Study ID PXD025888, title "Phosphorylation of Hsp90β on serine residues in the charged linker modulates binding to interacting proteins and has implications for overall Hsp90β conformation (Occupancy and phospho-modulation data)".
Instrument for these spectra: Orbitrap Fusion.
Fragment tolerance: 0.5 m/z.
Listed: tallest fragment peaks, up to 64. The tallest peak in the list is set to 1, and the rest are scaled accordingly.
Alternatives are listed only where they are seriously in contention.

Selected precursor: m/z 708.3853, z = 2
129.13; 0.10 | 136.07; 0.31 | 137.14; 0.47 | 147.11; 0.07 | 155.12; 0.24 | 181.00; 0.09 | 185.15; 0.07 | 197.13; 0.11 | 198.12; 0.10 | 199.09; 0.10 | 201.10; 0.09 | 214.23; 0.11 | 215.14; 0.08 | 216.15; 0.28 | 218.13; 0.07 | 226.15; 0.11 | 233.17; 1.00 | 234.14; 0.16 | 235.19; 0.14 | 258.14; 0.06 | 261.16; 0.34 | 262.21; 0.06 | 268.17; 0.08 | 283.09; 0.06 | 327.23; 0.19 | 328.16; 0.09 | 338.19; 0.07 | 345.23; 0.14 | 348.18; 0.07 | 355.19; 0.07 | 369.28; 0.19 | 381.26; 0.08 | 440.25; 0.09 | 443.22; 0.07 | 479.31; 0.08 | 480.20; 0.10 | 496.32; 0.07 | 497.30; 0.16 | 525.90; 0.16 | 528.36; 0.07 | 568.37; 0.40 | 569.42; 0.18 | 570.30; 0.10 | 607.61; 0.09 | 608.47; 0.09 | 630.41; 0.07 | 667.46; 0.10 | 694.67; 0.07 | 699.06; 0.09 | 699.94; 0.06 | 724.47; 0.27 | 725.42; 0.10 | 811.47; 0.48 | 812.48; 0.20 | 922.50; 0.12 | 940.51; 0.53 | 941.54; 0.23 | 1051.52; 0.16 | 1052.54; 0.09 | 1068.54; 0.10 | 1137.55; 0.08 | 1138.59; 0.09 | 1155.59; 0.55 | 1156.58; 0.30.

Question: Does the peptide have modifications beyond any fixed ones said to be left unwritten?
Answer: Yes. The peptide carries the following: a heavy SILAC label on K13.

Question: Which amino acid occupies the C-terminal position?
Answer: Lysine, written K.

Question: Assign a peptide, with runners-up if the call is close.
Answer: FLSQESGVAQTLK(+8.01)
Chance of being right: 99%

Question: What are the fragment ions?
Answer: 137.14 (y1-18) | 155.12 (y1) | 233.17 (a2) | 261.16 (b2) | 268.17 (y2) | 348.18 (b3) | 369.28 (y3) | 479.31 (y4-18) | 480.20 (y4-17) | 497.30 (y4) | 525.90 (y10-18^2) | 568.37 (y5) | 569.42 (y5+i) | 667.46 (y6) | 724.47 (y7) | 725.42 (y7+i) | 811.47 (y8) | 812.48 (y8+i) | 922.50 (y9-18) | 940.51 (y9) | 941.54 (y9+i) | 1051.52 (y10-17) | 1052.54 (y10-17+i) | 1068.54 (y10) | 1137.55 (y11-18) | 1138.59 (y11-17) | 1155.59 (y11) | 1156.58 (y11+i)

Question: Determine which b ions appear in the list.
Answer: b2 and b3.

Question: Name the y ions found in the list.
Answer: y1, y2, y3, y4, y5, y6, y7, y8, y9, y10 and y11.